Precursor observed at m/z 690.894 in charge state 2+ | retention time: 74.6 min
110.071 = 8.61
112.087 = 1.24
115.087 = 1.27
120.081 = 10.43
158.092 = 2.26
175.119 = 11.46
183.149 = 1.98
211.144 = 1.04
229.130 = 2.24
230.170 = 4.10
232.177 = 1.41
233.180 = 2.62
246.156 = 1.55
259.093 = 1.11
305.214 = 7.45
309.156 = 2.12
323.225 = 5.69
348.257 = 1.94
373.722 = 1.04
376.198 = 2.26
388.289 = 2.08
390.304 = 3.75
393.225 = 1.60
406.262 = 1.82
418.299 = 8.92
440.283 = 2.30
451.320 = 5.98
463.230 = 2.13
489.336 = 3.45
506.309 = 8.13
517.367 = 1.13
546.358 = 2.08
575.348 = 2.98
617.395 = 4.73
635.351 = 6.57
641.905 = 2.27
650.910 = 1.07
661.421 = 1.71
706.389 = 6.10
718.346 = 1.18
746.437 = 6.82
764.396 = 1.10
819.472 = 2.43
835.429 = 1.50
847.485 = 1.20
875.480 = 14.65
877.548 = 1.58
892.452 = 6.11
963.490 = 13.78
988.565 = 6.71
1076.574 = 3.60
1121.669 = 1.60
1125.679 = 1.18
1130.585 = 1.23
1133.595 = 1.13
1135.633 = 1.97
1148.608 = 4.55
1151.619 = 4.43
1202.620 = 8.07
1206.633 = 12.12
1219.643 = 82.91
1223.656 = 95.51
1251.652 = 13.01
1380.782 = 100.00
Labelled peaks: 175.119 (y1), 246.156 (y2), 393.225 (y3), 506.309 (y4), 635.351 (y5), 764.396 (y6), 835.429 (y7), 892.452 (y8), 963.490 (y9), 418.299 (b1), 489.336 (b2), 546.358 (b3), 617.395 (b4), 746.437 (b5), 875.480 (b6), 988.565 (b7), 1135.633 (b8), 158.092 (y1-NH3), 229.130 (y2-NH3), 376.198 (y3-NH3), 390.304 (a1), 847.485 (a6), 1380.782 (p), 112.087 (Imm-R-NH3), 120.081 (Imm-F), 305.214 (tag ion)
Putative peptide: (+304.21)-LAGAEELFAR (prob. 0.99)
Calculated monoisotopic mass: 1379.7734 Da; Backbone bonds with an ion: 9 of 9; From protein: Clathrin heavy chain 1 (Cltc, P11442); Position in protein: 357-366; Peptide ends: one end was not made by the enzyme; Order not fixed by the main ion series: none

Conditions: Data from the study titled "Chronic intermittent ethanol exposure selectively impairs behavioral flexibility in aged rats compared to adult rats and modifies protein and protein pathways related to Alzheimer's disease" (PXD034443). Origin (species): Rattus norvegicus. Conditions of this sample: material: hippocampus; time: aged (70 weeks old at start); tmt mix: ethanol gavage and water gavage rats; fraction: 4. The digestion used trypsin. Instrument: Q Exactive HF.